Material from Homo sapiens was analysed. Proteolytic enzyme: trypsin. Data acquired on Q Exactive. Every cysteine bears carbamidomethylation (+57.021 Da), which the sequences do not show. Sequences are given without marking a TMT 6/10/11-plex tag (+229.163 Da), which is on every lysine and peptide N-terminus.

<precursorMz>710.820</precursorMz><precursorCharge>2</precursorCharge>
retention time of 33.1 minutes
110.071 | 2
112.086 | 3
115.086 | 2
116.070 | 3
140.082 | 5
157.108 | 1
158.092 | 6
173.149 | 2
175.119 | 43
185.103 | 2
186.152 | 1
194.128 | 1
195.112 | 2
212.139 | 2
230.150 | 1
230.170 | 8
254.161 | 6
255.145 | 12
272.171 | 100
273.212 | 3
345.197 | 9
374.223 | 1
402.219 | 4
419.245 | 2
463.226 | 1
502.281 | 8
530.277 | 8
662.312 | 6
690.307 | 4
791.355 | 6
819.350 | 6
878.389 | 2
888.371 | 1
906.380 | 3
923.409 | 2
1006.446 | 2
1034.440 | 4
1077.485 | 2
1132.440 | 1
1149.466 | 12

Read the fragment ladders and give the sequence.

Charge 2+ and m/z 710.820 put the neutral mass of the precursor at 1419.625 Da.

We read the b series from the N-terminus, starting from a proton (1.007):
b1 345.197: +344.190 = D with the terminal +229.16
b2 402.219: +57.022 = G
b3 530.277: +128.058 = Q
b4 690.307: +160.030 = C(+57.02)
b5 819.350: +129.043 = E
b6 906.380: +87.030 = S
b7 1034.440: +128.060 = Q
b8 1149.466: +115.026 = D
Step from the last b ion to MH+ less water: 253.16 = a gap that may be P + R (this step gives no order)

That gives DGQCESQD[253.16]; these steps do not settle the rest.

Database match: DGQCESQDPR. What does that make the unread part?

253.16: PR, 253.154 by calculation
Total: 1419.625 Da calculated, 1419.625 Da from the precursor.

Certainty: 0.99
Identified fragments:
- R-17 immonium, 112.086
- y1-18, 157.108
- y1-17, 158.092
- y1, 175.119
- tag ion, 230.170
- y2-18, 254.161
- y2-17, 255.145
- y2, 272.171
- b1, 345.197
- a2, 374.223
- b2, 402.219
- a3, 502.281
- b3, 530.277
- a4, 662.312
- b4, 690.307
- a5, 791.355
- b5, 819.350
- a6, 878.389
- b6-18, 888.371
- b6, 906.380
- a7, 1006.446
- b7, 1034.440
- b8-17, 1132.440
- b8, 1149.466